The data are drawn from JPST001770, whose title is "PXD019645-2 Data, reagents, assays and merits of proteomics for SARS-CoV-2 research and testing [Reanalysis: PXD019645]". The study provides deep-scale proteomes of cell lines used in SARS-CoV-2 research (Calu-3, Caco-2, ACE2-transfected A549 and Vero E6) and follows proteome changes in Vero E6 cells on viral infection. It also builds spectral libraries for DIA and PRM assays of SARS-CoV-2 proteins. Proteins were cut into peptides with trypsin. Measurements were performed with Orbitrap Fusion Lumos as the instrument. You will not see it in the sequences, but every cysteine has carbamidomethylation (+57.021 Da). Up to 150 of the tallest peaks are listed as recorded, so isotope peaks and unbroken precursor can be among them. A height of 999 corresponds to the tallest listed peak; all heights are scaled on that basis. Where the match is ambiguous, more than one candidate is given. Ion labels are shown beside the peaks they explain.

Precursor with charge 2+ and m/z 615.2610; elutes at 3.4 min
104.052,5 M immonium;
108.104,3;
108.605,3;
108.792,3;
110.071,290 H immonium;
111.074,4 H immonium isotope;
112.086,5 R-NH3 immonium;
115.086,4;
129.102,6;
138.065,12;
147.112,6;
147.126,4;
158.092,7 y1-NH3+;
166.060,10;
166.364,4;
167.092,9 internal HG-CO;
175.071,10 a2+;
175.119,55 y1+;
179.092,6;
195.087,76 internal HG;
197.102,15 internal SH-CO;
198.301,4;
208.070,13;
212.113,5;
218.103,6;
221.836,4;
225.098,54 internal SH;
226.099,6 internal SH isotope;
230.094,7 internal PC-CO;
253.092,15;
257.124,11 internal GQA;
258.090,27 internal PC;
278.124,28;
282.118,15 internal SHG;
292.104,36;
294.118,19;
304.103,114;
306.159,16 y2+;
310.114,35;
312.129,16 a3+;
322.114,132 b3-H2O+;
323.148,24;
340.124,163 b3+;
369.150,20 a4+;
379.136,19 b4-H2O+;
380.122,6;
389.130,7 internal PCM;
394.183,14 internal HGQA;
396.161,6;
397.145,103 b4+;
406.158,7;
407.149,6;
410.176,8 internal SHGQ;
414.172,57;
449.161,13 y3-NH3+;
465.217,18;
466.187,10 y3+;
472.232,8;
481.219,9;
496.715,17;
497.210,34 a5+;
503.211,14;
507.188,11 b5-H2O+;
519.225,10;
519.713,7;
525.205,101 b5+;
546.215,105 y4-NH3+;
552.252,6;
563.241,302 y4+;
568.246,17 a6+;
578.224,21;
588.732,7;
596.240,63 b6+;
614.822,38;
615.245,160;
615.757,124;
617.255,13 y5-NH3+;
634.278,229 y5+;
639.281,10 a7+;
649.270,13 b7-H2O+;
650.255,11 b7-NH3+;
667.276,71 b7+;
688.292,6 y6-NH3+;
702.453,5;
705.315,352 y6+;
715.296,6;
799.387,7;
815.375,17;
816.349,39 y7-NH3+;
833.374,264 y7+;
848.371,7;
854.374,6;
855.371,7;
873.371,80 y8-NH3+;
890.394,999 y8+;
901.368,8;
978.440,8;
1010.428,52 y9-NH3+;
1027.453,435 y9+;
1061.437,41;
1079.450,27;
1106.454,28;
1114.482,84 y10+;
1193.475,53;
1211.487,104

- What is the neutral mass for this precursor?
  Take the m/z, subtract 1.00728, multiply what remains by 2, and you get 1228.507 Da.

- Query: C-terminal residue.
  Arginine [R].

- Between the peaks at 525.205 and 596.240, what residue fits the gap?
  The spacing comes out at 71.035. That corresponds to alanine (A), residue mass 71.037.

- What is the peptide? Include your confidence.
  DSHGQAAPCMR, very strong

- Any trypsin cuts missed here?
  Count: 0.

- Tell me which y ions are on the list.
  y1, y2, y3, y4, y5, y6, y7, y8, y9 and y10.

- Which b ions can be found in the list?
  b3, b4, b5, b6 and b7.